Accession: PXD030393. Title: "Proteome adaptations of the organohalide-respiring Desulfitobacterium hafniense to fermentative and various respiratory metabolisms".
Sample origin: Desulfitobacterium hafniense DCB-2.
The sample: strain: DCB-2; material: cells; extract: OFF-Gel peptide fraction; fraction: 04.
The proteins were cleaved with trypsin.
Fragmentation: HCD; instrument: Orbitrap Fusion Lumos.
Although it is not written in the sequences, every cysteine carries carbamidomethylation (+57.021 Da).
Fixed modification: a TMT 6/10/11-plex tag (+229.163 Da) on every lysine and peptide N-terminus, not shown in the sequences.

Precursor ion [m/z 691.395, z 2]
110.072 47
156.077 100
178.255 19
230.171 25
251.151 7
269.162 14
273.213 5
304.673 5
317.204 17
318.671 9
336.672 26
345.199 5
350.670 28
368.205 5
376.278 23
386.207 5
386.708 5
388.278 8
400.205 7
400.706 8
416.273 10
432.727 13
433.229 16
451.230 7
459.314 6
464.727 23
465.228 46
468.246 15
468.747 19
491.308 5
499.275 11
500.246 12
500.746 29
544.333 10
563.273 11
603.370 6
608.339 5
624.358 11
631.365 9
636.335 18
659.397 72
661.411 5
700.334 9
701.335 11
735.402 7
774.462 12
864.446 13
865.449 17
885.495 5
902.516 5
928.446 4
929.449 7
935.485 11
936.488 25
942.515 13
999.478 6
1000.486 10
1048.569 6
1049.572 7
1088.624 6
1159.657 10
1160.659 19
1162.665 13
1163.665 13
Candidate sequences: {"SVQSM[+15.9949]LDK": 0.90}
Modified residues: oxidation on M5
Share of listed intensity explained: 24%
Bond coverage: 6 of 7
Source protein: Flagellar M-ring protein (Dhaf_4150, B8FTR6)
Residues: 251-258
Taxon: Desulfitobacterium hafniense
Measured neutral mass: 1380.775 Da
Order not fixed by the main ion series: M5-L6
Peaks accounted for:
- 230.171: intact tag
- 317.204: b1
- 376.278: y1
- 388.278: a2
- 416.273: b2
- 491.308: y2
- 544.333: b3
- 603.370: a4
- 631.365: b4
- 659.397: parent-CH4SO^2+
- 774.462: y5-CH4SO
- 902.516: y6-CH4SO
- 942.515: b7-CH4SO
- 1048.569: y7-NH3
- 1049.572: y7-NH3 iso1